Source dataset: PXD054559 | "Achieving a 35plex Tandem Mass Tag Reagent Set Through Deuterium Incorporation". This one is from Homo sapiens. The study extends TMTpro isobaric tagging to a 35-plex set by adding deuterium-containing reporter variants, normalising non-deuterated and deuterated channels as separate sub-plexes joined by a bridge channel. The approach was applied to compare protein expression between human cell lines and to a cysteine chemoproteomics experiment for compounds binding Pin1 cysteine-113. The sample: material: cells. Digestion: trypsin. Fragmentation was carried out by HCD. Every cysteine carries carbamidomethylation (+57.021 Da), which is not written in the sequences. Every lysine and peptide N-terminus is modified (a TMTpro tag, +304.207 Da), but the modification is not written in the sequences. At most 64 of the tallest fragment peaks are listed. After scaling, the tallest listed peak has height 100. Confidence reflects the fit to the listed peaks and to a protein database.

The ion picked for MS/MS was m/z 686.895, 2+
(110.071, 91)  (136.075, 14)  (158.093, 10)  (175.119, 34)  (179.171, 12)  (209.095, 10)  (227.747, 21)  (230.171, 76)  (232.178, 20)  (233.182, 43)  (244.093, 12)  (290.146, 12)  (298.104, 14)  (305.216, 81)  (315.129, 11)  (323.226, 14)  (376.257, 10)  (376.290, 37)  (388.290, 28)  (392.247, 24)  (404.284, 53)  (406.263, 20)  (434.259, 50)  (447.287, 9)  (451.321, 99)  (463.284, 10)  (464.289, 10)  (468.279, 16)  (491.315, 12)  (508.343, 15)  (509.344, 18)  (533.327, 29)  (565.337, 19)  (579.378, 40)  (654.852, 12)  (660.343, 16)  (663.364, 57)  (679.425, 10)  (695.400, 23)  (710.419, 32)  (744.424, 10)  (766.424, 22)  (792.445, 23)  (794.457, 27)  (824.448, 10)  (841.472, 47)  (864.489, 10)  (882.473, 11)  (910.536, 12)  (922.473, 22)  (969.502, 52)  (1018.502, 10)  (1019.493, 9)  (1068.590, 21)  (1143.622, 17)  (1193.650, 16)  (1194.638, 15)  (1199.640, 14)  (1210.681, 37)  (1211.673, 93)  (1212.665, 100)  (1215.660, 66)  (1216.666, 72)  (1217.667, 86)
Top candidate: VSGDMQK
Confidence: secure
Alternatives: none in contention
PTMs: only the fixed ones
Chemical formula: C46[13C]14H103N11[15N]4O18S
Intensity explained: 26%
Bond coverage: 5 of 6
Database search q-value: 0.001
From protein: 14 kDa phosphohistidine phosphatase (PHPT1, Q9NRX4)
Location: 60-66
Precursor neutral mass: 1371.775 Da
What each peak is: 451.321 is y1 | 579.378 is y2 | 710.419 is y3 | 882.473 is y5 | 969.502 is y6 | 404.284 is b1 | 491.315 is b2 | 663.364 is b4 | 922.473 is b6 | 376.290 is a1 | 305.216 is cleaved tag